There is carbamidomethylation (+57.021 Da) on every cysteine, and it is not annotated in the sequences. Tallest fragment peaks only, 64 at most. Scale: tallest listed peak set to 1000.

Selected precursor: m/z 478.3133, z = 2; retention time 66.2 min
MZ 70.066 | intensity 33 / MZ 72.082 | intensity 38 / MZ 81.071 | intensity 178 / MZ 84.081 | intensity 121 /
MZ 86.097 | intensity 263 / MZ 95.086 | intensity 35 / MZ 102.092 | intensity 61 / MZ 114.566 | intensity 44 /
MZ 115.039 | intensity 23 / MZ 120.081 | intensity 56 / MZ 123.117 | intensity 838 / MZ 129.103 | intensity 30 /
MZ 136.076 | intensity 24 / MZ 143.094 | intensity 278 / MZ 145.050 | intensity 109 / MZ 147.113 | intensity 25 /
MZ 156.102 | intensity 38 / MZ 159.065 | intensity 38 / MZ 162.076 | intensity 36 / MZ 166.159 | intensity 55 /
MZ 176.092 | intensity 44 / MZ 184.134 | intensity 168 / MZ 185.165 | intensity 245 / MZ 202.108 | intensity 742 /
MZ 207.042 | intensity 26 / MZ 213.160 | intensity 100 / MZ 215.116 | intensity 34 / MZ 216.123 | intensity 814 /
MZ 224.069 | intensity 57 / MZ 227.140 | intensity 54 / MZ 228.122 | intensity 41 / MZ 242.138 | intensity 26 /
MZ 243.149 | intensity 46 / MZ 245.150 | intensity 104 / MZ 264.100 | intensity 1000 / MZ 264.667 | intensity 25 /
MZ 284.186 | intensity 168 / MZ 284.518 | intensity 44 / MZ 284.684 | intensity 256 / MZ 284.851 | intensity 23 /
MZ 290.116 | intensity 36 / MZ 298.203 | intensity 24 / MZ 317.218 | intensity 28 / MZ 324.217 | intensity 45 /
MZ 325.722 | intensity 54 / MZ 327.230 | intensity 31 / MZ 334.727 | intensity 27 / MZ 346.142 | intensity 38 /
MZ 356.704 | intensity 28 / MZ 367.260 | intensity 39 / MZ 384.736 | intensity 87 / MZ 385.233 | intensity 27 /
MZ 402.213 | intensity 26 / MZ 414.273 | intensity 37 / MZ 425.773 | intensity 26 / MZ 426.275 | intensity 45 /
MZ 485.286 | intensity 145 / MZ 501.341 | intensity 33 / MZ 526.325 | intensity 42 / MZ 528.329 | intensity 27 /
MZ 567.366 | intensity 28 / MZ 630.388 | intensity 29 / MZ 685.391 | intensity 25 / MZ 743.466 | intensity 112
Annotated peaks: 147.113 (y1+ +K), 317.218 (y3+ +GI), 501.341 (y5+ +LA), 630.388 (y6+ +E), 743.466 (y7+ +L), 213.160 (b2+ +IV), 129.103 (y1-H2O+), 185.165 (a2+), 72.082 (immonium V), 84.081 (immonium K-NH3), 86.097 (immonium L/I)
Match: IVLELAGIK - 90%
Formula: C45H82N10O12
Mass error: +0.7 ppm
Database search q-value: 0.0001
From protein: Small ribosomal subunit protein uS5c (rps5, D1J736)
Position in protein: 113-121

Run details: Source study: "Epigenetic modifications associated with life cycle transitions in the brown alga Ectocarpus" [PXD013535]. Species of origin: Ectocarpus siliculosus. Sample details: strain: Ec32; material: histones from isolated nuclei; extract: acid-extracted histones, SDS-PAGE gel band, protease digest. The protease here was trypsin. Instrument: Q Exactive HF-X, HCD.